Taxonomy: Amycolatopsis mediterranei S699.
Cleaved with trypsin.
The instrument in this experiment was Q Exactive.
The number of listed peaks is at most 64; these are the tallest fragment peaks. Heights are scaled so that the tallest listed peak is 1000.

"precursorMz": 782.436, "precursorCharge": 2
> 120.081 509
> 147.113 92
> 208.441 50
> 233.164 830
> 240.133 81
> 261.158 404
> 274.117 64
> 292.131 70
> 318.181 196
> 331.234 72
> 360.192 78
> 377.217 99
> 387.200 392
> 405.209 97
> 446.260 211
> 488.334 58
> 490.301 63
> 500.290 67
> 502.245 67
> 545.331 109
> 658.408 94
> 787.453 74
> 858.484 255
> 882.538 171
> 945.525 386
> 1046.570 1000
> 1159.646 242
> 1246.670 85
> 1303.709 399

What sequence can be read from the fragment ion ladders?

In neutral form, the 2+ precursor at m/z 782.436 has a mass of 1562.857 Da.

y series, reading in from the C-terminus, initial value water plus a proton (19.018):
y1 147.113: +128.095 = K
y3 331.234: +184.121 = perhaps A + L/I (order unknown)
y4 446.260: +115.026 = D
y5 545.331: +99.071 = V
y6 658.408: +113.077 = L/I
y7 787.453: +129.045 = E
y8 858.484: +71.031 = A
y9 945.525: +87.041 = S
y10 1046.570: +101.045 = T
y11 1159.646: +113.076 = L/I
y12 1246.670: +87.024 = S
y13 1303.709: +57.039 = G
What remains between the final y ion and the whole peptide (MH+)? 260.16 = perhaps F + L/I (order unknown)

b series from the N-terminal end, starting value H+ (1.007):
b2 261.158: +260.151 = perhaps F + L/I (order unknown)
b3 318.181: +57.023 = G
b4 405.209: +87.028 = S

What the steps support is (260.151 Da)GSLTSAELVD(184.121 Da)K; they leave the rest open. L is written for L/I.

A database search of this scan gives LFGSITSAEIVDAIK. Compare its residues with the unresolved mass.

LF accounts for the 260.151 gap (calc. 260.152).
AI accounts for the 184.121 gap (calc. 184.121).
Whole peptide: calculated 1562.856 Da, measured 1562.857.

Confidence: 0.99
Fragment matches: 120.081 is Imm-F | 147.113 is y1 | 233.164 is a2 | 261.158 is b2 | 274.117 is int(FGS-H2O) | 292.131 is int(FGS) | 318.181 is b3 | 331.234 is y3 | 377.217 is a4 | 387.200 is b4-H2O | 405.209 is b4 | 446.260 is y4 | 500.290 is b5-H2O | 545.331 is y5 | 658.408 is y6 | 787.453 is y7 | 858.484 is y8 | 945.525 is y9 | 1046.570 is y10 | 1159.646 is y11 | 1246.670 is y12 | 1303.709 is y13